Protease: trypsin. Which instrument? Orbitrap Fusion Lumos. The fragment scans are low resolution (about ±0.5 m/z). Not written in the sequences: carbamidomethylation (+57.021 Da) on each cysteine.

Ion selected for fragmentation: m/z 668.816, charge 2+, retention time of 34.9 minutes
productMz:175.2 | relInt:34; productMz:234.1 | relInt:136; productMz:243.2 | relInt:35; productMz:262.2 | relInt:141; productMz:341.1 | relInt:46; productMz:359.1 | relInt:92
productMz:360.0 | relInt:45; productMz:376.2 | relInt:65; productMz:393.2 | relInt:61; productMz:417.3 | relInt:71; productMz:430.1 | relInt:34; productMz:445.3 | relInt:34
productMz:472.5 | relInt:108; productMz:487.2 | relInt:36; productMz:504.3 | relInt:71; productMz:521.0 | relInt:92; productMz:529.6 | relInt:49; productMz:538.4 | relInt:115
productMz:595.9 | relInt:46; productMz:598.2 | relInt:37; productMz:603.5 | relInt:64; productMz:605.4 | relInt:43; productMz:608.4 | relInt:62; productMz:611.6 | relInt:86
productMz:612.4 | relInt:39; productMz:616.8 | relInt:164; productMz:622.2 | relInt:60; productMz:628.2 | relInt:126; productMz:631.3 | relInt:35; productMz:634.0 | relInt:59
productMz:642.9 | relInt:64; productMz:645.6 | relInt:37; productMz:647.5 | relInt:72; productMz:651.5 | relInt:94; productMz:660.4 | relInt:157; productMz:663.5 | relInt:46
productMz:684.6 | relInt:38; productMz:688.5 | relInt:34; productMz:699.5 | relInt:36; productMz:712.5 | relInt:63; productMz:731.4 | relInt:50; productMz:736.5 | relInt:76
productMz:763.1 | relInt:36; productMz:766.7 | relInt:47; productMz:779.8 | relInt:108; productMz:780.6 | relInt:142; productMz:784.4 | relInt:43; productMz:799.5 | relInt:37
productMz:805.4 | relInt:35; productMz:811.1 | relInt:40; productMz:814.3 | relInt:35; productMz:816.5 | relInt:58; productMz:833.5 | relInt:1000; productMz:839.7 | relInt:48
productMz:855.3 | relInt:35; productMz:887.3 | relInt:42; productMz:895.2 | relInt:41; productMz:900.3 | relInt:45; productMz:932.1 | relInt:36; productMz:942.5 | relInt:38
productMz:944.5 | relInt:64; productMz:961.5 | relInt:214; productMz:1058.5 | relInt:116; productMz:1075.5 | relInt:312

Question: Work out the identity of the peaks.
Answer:
mz,ion
175.2,y(1)
445.3,y(4)
605.4,y(5)
736.5,y(6)
833.5,y(7)
417.3,y(7)(2+)
961.5,y(8)
1075.5,y(9)
538.4,y(9)(2+)
262.2,b(2)
376.2,b(3)
504.3,b(4)
816.5,y(7)-NH3
944.5,y(8)-NH3
1058.5,y(9)-NH3
359.1,b(3)-NH3
487.2,b(4)-NH3
234.1,a(2)

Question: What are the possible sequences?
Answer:
1. NFNQPMCKAAR [0.99]